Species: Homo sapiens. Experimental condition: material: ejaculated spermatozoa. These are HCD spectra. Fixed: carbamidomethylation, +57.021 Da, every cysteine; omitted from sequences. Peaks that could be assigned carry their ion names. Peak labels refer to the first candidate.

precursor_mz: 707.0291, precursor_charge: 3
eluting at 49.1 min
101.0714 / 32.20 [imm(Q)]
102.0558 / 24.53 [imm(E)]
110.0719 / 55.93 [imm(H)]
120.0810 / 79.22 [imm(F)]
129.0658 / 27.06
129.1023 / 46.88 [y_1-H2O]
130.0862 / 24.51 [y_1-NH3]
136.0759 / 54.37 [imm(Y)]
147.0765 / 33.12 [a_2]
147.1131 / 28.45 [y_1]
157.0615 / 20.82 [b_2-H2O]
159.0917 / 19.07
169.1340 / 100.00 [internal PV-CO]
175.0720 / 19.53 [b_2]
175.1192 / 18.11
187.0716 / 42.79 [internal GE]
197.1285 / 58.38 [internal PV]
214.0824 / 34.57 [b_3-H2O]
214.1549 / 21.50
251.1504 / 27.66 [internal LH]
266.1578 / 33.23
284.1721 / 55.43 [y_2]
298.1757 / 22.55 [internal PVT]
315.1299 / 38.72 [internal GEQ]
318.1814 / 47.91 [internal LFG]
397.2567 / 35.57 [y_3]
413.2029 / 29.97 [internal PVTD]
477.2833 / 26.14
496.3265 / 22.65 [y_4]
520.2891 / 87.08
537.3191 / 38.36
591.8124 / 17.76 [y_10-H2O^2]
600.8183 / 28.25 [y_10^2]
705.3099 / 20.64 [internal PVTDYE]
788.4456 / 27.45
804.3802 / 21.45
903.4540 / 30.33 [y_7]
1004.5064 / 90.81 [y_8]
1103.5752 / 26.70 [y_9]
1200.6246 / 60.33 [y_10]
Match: SSGEQLFGLPVTDYEVLHK
Certainty: firm
Mods: none; Theoretical neutral mass: 2118.0633 Da; Precursor mass error: +1.0 ppm; Explained intensity: 79%; Bonds covered: 9 of 18; Protein match: Dynein axonemal heavy chain 8 (DNAH8, Q96JB1); Protein positions: 1252-1270; Precursor neutral mass: 2118.065 Da; Stretches of unproven order: G3-L9, D13-E15